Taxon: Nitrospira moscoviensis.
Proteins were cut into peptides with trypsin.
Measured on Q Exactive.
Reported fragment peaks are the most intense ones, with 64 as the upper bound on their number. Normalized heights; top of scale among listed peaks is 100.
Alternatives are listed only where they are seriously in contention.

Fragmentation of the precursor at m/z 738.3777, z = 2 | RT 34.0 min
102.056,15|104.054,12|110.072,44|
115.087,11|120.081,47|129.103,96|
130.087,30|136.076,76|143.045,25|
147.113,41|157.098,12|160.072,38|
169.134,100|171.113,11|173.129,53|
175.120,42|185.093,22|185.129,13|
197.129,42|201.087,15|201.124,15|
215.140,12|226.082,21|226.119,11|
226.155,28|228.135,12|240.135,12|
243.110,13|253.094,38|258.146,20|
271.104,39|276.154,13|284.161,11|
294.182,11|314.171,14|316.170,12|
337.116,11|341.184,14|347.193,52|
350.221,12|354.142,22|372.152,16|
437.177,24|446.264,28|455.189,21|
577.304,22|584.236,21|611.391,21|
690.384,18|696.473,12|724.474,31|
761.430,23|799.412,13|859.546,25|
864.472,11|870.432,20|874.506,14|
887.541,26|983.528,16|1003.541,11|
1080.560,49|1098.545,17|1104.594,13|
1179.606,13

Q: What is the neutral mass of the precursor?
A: Subtract 1.00728 from the m/z and multiply the result by 2: 1474.741 Da.

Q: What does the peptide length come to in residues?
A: Peptide length = 13 residues.

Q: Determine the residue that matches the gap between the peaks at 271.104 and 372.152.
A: They sit 101.048 apart, and that matches threonine (T) (residue mass 101.048).

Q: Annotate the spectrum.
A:
147.11 y1
276.15 y2
347.19 y3
446.26 y4
577.30 y5
690.38 y6
761.43 y7
874.51 y8
1003.54 y9
1104.59 y10
143.05 b1
271.10 b2
372.15 b3
129.10 y1-H2O
130.09 y1-NH3
258.15 y2-H2O
253.09 b2-H2O
354.14 b3-H2O
455.19 b4-H2O
584.24 b5-H2O
243.11 a2
314.17 ELA internal
316.17 ALM internal
102.06 immonium E
104.05 immonium M

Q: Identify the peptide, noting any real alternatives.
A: (fo)-NQTTELALMVAEK (strong)

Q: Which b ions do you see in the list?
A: b1, b2 and b3.